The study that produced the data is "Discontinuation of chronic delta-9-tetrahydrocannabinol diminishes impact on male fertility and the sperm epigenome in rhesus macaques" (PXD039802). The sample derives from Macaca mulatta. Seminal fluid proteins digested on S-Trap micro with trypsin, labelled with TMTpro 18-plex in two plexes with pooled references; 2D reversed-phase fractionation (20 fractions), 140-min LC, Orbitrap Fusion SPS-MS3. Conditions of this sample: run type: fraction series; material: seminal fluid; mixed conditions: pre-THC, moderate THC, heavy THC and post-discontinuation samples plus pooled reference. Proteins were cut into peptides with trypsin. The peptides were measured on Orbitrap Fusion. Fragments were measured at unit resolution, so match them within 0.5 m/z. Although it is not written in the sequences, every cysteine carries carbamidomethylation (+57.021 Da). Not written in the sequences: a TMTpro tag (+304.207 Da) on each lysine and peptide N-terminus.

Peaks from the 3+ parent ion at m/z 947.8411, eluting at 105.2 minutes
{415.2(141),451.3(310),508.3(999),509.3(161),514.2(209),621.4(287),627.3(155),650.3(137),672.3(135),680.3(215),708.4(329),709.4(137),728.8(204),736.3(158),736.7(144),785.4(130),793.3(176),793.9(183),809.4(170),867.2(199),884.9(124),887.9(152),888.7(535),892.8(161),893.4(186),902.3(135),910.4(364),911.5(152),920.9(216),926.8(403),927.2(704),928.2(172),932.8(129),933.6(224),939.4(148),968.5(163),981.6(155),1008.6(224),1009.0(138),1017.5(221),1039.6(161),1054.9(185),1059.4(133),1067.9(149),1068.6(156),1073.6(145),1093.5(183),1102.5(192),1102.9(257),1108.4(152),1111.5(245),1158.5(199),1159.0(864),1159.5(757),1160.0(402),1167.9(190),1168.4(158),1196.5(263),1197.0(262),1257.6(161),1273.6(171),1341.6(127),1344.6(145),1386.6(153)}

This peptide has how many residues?
20 amino acid residues.

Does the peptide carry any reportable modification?
Yes. What should be reported: oxidation on M1.

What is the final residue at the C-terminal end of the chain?
Lysine, i.e. K.

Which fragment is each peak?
{"451.3": "y1", "508.3": "y2", "509.3": "y2+i", "621.4": "y3", "708.4": "y4", "709.4": "y4+i", "736.3": "b10^2", "793.3": "b11^2", "809.4": "y5", "910.4": "y6", "911.5": "y6+i", "1017.5": "b15^2", "1039.6": "y7", "1158.5": "b18-18^2", "1257.6": "y9", "1341.6": "b9-17"}

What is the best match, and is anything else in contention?
- M[+15.9949]VNGQEELHIISMETTSIGK	0.90
- MVNGQEELHIISM[+15.9949]ETTSIGK	0.10

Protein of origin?
Protein-glutamine gamma-glutamyltransferase 4 (TGM4, A0A5F8AHV0), residues 400 to 419 (other genes whose proteins hold it: 1).